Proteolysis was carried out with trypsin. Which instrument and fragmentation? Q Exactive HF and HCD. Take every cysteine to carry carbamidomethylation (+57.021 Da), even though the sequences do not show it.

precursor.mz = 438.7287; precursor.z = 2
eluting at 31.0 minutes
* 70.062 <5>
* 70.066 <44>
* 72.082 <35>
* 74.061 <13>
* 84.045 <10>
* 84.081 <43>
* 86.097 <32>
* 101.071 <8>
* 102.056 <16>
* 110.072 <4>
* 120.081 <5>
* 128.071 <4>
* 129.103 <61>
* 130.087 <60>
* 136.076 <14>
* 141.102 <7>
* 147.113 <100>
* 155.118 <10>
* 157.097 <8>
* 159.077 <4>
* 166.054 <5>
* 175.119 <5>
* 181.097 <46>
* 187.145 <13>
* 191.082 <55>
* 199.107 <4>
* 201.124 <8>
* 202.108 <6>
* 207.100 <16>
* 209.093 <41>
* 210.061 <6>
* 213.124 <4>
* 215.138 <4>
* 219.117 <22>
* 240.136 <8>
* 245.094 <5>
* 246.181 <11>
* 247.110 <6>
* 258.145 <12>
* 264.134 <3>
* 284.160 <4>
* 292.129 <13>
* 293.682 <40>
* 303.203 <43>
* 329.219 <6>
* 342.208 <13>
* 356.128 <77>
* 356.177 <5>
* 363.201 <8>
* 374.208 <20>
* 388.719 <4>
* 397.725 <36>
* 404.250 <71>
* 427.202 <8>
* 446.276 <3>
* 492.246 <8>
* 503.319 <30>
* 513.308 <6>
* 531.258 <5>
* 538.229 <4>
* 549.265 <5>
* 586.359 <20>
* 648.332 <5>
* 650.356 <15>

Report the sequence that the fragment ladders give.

Given a precursor m/z of 438.7287 and a charge of 2+, the neutral mass equals 875.443 Da.

For the y series, read from the C-terminus and start from water plus a proton (19.018):
y1 147.113: +128.095 = K
y2 246.181: +99.068 = V
y3 303.203: +57.022 = G
y4 404.250: +101.047 = T
y5 503.319: +99.069 = V
y6 650.356: +147.037 = M(+15.99)
What is left from the last y ion to MH+: 226.09 = possibly E + P

What the steps support is [226.09]M[+15.9949]VTGVK; they leave the rest open.

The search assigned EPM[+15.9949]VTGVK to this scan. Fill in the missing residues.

The gap of 226.09 is EP, calculated 226.095.
Whole peptide: calculated 875.442 Da, measured 875.443.

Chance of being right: 99%
Assigned peaks: 147.113: y1; 246.181: y2; 303.203: y3; 404.250: y4; 503.319: y5; 650.356: y6; 374.208: y7^2; 129.103: y1-H2O; 130.087: y1-NH3; 586.359: y6-CH4SO; 342.208: y7-CH4SO^2; 209.093: b2-H2O; 356.128: b3-H2O; 102.056: a1; 199.107: a2; 157.097: internal GV; 159.077: internal TG; 201.124: internal VT; 219.117: internal M[+15.9949]V-CO; 240.136: internal VTG-H2O; 245.094: internal PM[+15.9949]; 247.110: internal M[+15.9949]V; 258.145: internal VTG; 70.066: imm P; 72.082: imm V; 74.061: imm T; 84.045: imm E-H2O; 84.081: imm K-NH3